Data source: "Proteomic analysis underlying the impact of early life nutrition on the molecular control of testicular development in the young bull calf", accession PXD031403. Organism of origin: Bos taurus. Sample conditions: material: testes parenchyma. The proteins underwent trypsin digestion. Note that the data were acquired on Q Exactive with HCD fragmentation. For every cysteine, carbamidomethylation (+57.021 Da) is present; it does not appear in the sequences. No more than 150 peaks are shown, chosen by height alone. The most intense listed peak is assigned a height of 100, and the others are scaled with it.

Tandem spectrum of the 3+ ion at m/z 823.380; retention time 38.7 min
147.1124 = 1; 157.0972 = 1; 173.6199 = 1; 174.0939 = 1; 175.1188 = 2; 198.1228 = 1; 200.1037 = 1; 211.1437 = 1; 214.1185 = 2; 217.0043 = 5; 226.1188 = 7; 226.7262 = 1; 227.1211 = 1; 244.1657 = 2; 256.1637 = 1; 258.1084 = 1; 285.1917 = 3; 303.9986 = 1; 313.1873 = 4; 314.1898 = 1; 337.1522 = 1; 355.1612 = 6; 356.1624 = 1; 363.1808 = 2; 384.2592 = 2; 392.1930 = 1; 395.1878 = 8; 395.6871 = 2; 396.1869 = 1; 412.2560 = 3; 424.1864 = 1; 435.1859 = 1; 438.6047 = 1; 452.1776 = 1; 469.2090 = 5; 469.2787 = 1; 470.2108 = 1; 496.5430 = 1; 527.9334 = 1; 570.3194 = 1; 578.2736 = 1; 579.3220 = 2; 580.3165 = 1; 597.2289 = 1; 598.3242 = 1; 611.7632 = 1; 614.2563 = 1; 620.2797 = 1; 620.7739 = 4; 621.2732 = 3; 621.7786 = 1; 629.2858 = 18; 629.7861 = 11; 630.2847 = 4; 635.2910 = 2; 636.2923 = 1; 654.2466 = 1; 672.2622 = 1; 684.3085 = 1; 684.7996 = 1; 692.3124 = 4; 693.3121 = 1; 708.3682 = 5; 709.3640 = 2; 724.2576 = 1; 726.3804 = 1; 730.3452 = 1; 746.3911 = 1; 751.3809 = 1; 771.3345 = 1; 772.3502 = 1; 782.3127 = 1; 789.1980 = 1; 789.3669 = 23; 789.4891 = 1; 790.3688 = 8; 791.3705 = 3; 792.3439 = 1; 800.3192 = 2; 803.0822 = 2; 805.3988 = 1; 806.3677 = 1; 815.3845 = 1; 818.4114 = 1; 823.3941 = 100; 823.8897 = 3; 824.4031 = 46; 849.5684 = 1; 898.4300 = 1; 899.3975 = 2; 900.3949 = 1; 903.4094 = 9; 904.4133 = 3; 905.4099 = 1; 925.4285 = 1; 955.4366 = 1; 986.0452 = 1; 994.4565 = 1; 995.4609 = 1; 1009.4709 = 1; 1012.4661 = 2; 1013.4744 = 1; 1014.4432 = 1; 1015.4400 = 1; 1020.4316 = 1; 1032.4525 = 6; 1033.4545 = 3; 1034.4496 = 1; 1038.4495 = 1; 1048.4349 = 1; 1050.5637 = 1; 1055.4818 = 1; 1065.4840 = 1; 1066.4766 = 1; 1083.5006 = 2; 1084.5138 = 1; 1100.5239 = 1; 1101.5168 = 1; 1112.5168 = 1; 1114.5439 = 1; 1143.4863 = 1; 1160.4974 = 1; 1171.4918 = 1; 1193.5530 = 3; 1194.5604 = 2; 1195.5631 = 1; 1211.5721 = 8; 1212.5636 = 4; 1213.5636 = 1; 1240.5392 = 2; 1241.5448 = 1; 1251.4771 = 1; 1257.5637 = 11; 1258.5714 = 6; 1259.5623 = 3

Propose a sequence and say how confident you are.
* GVGVVGEQGDGGAQPQENPGGSQGMR, probability 99%

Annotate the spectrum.
157.10 b2+, 175.12 y1+, 198.12 int QP-CO, 200.10 int AQ, 214.12 b3+, 226.12 int QP, 227.12 int QP 13C, 256.16 int VGV, 258.11 int EQ, 285.19 a4+, 313.19 b4+, 314.19 b4+ 13C, 337.15 int PQE-H2O, 355.16 int PQE, 356.16 int PQE 13C, 363.18 y3+, 384.26 a5+, 395.19 y8++, 395.69 y8++ 13C, 396.19 y8++ 13C2, 412.26 b5+, 469.28 b6+, 578.27 y5+, 580.32 b7-H2O+, 598.32 b7+, 620.28 y12-H2O++, 620.77 y12-NH3++, 621.27 y12-NH3++ 13C, 621.78 y12-NH3++ 13C2, 629.29 y12++, 629.79 y12++ 13C, 630.28 y12++ 13C2, 635.29 y6+, 636.29 y6+ 13C, 684.31 y13-H2O++, 684.80 y13-NH3++, 692.31 y7+, 693.31 y7+ 13C, 708.37 b8-H2O+, 726.38 b8+, 772.35 y8-NH3+, 789.37 y8+, 790.37 y8+ 13C, 791.37 y8+ 13C2, 898.43 b10+, 903.41 y9+, 904.41 y9+ 13C, 905.41 y9+ 13C2, 955.44 b11+, 994.46 b12-H2O+, 995.46 b12-H2O+ 13C, 1012.47 b12+, 1013.47 b12+ 13C, 1014.44 y10-H2O+, 1015.44 y10-H2O+ 13C, 1020.43 y21-NH3++, 1032.45 y10+, 1033.45 y10+ 13C, 1034.45 y10+ 13C2, 1065.48 b13-H2O+, 1083.50 b13+, 1143.49 y11-NH3+, 1160.50 y11+, 1193.55 b14-H2O+, 1194.56 b14-H2O+ 13C, 1195.56 b14-H2O+ 13C2, 1211.57 b14+, 1240.54 y12-NH3+, 1241.54 y12-NH3+ 13C, 1257.56 y12+, 1258.57 y12+ 13C

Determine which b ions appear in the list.
b2, b3, b4, b5, b6, b7, b8, b10, b11, b12, b13 and b14.

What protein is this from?
Fetal and adult testis-expressed transcript protein homolog (FATE1, Q95LA0), residues 82 to 107.

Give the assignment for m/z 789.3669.
m/z 789.3669: y8+, the last 8 residues (PGGSQGMR), charge 1+.

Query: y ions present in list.
y1, y3, y5, y6, y7, y8, y9, y10, y11 and y12.